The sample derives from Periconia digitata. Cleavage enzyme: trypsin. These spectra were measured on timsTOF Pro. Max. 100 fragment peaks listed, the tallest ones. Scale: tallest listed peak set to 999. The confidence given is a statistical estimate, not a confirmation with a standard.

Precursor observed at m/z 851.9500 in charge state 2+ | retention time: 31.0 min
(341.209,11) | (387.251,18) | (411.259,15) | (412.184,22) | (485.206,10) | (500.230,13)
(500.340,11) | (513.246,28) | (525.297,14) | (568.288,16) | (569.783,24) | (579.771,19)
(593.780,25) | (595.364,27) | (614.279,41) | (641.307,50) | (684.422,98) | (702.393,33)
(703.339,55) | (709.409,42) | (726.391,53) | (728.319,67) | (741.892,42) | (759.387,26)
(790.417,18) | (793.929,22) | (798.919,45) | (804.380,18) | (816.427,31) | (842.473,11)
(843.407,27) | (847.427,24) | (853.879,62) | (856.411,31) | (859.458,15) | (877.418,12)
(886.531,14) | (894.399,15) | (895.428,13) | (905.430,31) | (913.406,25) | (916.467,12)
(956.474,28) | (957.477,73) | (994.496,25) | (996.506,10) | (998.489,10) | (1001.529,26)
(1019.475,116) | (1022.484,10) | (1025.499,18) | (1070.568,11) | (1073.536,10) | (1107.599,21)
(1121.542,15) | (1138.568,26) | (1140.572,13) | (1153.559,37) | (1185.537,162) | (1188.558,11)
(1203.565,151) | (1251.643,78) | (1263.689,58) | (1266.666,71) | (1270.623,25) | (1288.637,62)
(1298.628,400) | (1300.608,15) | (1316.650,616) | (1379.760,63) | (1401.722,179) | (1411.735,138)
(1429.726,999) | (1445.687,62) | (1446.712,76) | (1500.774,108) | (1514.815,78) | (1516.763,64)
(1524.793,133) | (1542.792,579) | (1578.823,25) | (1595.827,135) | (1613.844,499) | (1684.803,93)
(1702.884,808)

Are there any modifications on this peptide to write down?
Modifications to report: none.

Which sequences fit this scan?
YKPQDATTNPSLILAA
Posterior probability: 99%

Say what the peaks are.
{"y4": 387.251, "internal PSLI": 411.259, "y5": 500.340, "b11-NH3(2+)": 593.780, "b5-H2O": 614.279, "y7": 684.422, "b6": 703.339, "b15-NH3(2+)": 798.919, "b7": 804.380, "b8": 905.430, "b9": 1019.475, "b11-H2O": 1185.537, "b11": 1203.565, "b12-H2O": 1298.628, "b12": 1316.650, "a13": 1401.722, "y14": 1411.735, "b13": 1429.726, "a14": 1514.815, "b14-H2O": 1524.793, "b14": 1542.792, "b15-H2O": 1595.827, "b15": 1613.844, "prec": 1702.884}

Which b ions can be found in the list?
b6, b7, b8, b9, b11, b12, b13, b14 and b15.

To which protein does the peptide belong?
Transaldolase (PDIGIT_LOCUS14027, A0A9W4UTG1), residues 28 to 43.

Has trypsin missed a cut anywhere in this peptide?
No missed cleavages.

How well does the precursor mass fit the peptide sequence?
The deviation from the calculated m/z of 851.9542 is -4.9 ppm.